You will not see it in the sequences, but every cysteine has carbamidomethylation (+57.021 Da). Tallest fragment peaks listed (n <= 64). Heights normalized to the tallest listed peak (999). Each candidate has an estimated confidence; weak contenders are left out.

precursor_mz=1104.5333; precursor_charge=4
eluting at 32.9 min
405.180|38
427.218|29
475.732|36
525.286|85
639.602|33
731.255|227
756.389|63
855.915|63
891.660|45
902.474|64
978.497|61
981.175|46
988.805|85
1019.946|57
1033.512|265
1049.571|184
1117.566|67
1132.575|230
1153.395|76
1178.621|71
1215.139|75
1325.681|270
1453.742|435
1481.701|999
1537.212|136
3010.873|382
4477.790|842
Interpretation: LVNSREGPPVFEQPEMTYEKLMEYGNMLVMEQENVKR
Probability correct: 60%
Identified fragments: b10^2+ (525.286) | b7 (756.389) | y14^2+ (855.915) | y7 (902.474) | y8 (1033.512) | b10 (1049.571) | y9 (1132.575) | b11-H2O (1178.621) | b12 (1325.681) | b13 (1453.742) | y24^2+ (1481.701) | y25-NH3^2+ (1537.212)

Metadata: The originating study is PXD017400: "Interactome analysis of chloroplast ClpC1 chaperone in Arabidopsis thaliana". Species sampled: Arabidopsis thaliana. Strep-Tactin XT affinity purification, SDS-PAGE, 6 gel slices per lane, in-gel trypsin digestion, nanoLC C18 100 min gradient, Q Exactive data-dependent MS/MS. The sample: material: rosette leaf, StrepTactin affinity eluate. Proteolysis was carried out with trypsin. Instrument | Q Exactive.